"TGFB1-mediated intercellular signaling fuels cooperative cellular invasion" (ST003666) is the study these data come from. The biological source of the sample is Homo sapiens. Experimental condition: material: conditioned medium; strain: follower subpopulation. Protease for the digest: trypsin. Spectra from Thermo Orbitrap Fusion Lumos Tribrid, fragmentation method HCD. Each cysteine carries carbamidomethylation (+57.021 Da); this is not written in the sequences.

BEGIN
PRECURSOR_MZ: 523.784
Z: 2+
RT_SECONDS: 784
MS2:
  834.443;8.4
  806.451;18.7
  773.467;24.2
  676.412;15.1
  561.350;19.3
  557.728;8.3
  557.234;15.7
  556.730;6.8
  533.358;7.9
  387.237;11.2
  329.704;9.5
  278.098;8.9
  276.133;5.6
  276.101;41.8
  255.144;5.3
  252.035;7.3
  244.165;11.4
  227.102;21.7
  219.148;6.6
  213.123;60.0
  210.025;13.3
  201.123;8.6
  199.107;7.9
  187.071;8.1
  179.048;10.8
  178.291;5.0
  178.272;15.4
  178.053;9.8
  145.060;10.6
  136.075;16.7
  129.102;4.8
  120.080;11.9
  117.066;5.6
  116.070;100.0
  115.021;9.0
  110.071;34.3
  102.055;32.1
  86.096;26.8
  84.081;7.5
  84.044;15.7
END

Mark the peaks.
imm. E-18 (84.044), imm. L/I (86.096), imm. E (102.055), y1 (116.070), a2 (117.066), b2 (145.060), y2 (213.123), y7^2 (387.237), int. PPRPL (561.350), y6 (676.412), y7 (773.467), a8 (806.451), b8 (834.443)

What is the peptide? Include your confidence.
SGEPPRPLPP (prob. 99%)

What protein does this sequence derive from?
Latent-transforming growth factor beta-binding protein 2 (LTBP2, Q14767), residues 533 to 542.